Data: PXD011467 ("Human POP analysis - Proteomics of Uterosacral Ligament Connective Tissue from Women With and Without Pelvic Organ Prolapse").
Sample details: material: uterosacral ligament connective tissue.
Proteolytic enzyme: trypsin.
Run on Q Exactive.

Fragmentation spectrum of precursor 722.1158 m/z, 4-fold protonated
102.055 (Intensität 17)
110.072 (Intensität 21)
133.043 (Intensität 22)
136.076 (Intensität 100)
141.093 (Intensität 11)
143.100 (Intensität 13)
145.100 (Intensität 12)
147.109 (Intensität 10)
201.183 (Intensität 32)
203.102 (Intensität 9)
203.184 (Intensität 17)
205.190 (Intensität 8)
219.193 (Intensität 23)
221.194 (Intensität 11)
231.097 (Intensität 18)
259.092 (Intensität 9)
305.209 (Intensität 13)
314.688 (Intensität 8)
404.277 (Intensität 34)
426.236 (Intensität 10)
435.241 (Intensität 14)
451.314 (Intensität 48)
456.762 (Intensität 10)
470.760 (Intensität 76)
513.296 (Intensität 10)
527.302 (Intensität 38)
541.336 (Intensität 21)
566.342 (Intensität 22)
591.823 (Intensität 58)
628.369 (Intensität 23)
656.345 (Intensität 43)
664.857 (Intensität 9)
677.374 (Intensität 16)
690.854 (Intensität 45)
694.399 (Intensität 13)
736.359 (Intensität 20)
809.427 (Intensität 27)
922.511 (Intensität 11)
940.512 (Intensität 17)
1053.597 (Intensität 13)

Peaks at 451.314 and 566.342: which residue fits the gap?
The match is aspartate (D): gap 115.028, residue mass 115.027.

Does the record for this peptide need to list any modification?
Yes, it carries an iTRAQ 8-plex tag on the N-terminus, carbamidomethylation on C11 and an iTRAQ 8-plex tag on K20.

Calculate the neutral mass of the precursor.
2884.434 Da, where the mass equals 4 times (m/z − 1.00728).

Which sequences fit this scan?
1. (itraq8)-VHSPSGALEEC(cam)YVTEIDQDK(itraq8) (prob. 99%)

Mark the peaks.
102.055,Imm-E
110.072,Imm-H
133.043,Imm-C(cam)
136.076,Imm-Y
203.102,int TE-CO
231.097,int TE
259.092,int EE
305.209,cleaved tag
314.688,b3²⁺
404.277,b1
426.236,b6-H2O²⁺
435.241,b6²⁺
451.314,y1
470.760,b7²⁺
527.302,b8²⁺
541.336,b2
566.342,y2
591.823,b9²⁺
628.369,b3
656.345,b10²⁺
677.374,y3-NH3
694.399,y3
736.359,b11²⁺
809.427,y4
922.511,y5
940.512,b7
1053.597,b8

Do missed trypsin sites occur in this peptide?
None were missed.

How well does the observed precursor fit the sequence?
The error is -1.1 ppm relative to the theoretical m/z of 722.1166.